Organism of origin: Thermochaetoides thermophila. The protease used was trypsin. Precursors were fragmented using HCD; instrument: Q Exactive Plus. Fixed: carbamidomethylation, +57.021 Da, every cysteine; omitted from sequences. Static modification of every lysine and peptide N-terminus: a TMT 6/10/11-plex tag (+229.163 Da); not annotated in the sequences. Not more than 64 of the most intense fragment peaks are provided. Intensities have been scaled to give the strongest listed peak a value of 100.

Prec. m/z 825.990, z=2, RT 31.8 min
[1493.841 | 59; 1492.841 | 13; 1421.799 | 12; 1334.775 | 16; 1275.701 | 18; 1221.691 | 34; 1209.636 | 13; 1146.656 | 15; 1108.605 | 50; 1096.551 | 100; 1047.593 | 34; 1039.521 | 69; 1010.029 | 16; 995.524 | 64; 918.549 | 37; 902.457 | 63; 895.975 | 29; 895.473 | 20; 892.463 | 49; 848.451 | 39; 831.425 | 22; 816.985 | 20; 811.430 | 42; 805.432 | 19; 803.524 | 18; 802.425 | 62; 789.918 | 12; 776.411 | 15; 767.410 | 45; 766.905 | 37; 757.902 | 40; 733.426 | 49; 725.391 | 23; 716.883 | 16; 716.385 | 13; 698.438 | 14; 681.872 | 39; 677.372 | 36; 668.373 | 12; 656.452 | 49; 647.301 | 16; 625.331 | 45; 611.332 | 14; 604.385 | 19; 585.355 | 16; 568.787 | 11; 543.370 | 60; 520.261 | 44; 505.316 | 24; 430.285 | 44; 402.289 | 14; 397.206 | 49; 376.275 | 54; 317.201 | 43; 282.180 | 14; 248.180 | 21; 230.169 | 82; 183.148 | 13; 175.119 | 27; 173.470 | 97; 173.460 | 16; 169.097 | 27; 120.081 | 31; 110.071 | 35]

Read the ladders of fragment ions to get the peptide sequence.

Precursor m/z = 825.990, charge = 2+, neutral mass = 1649.965 Da.

Reading from the C-terminal end, the y series starts at water plus a proton (19.018):
y1 376.275: +357.257 = K(+229.16)
y2 505.316: +129.041 = E
y3 604.385: +99.069 = V
y4 733.426: +129.041 = E
y5 848.451: +115.025 = D
y6 995.524: +147.073 = F
y7 1108.605: +113.081 = L/I
y8 1221.691: +113.086 = L/I
y9 1334.775: +113.084 = L/I
Mass difference, last y ion to MH+: 316.20 = S with the terminal +229.16

Stepping through the b ions from the N-terminus, beginning from a proton (1.007):
b1 317.201: +316.194 = S with the terminal +229.16
b2 430.285: +113.084 = L/I
b3 543.370: +113.085 = L/I
b4 656.452: +113.082 = L/I
b5 803.524: +147.072 = F
b6 918.549: +115.025 = D
b7 1047.593: +129.044 = E
b8 1146.656: +99.063 = V
b9 1275.701: +129.045 = E
Step from the final b ion to the whole peptide (MH+ - H2O): 357.26 = K(+229.16)

Matched to SILLFDEVEK, 1649.965 Da calc. Caveat: nothing in these steps tells L from I.

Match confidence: 0.99
Annotation:
intact tag 230.169
y6 995.524
b3 543.370
y1 376.275
y7 1108.605
b4 656.452
y4 733.426
b2 430.285
b1 317.201
y5 848.451
b6 918.549
b7 1047.593
y8 1221.691
imm(F) 120.081
y2 505.316
y5-NH3 831.425
precursor-H2O²⁺ 816.985
y3 604.385
b9 1275.701
b5 803.524
y9 1334.775
b8 1146.656
a2 402.289